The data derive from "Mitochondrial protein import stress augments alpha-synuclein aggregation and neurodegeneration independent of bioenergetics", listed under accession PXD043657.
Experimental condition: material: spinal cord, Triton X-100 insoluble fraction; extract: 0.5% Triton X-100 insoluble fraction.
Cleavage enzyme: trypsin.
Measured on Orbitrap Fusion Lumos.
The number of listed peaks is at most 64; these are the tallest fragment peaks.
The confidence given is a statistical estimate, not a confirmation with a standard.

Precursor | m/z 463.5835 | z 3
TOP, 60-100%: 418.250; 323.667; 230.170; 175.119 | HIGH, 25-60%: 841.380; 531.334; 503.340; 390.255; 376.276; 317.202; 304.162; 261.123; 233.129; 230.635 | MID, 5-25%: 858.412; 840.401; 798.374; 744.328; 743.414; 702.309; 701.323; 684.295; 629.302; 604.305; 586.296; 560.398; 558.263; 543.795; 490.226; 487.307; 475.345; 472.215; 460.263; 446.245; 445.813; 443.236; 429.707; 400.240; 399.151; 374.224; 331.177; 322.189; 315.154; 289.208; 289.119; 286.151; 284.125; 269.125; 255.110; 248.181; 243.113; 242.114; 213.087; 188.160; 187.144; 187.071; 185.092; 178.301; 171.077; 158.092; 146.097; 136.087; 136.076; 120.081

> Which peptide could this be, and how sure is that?
[TMT6plex]-STLPDADRER
Conf.: 0.99

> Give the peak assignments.
175.12: y1, 418.25: b2, 323.67: y5++, 230.17: cleaved tag, 230.64: y3++, 531.33: b3, 390.26: a2, 317.20: b1, 304.16: y2, 503.34: a3, 841.38: y7-NH3, 744.33: y6-NH3, 558.26: y4-NH3, 429.71: y7++, 158.09: y1-NH3, 629.30: y5-NH3, 400.24: b2-H2O, 743.41: b5, 443.24: y3-NH3, 213.09: internal PD, 289.21: a1, 286.15: y2-H2O, 399.15: internal PDAD, 840.40: y7-H2O, 315.15: y5-NH3++, 460.26: y3, 187.07: internal DA, 185.09: internal PD-CO, 858.41: y7, 284.13: internal PDA, 472.22: internal ADRE, 684.30: internal PDADRE